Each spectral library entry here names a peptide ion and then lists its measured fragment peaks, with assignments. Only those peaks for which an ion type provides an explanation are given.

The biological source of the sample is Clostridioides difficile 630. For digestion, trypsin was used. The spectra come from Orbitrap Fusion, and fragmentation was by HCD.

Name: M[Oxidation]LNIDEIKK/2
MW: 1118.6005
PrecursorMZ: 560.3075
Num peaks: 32
147.113 24 y1
197.129 11 b2-CH4SO
200.139 8 LN-CO internal
228.134 14 LN internal
233.132 100 a2
242.188 8 IK internal
245.077 11 DE internal
257.197 8 y2-H2O
261.126 38 b2
275.208 31 y2
311.170 9 b3-CH4SO
343.161 5 NID internal
358.161 18 IDE internal
375.170 16 b3
388.292 16 y3
472.203 27 NIDE internal
488.253 5 b4
499.324 4 y4-H2O
517.333 13 y4
528.309 14 prec-CH4SO 2+
539.284 3 b5-CH4SO
603.275 3 b5
614.353 3 y5-H2O
632.363 31 y5
668.322 8 b6-CH4SO
732.324 3 b6
745.447 24 y6
781.412 6 b7-CH4SO
841.480 4 y7-H2O
842.466 14 y7-NH3
859.489 67 y7
972.572 15 y8
Confidence: near certain, 99%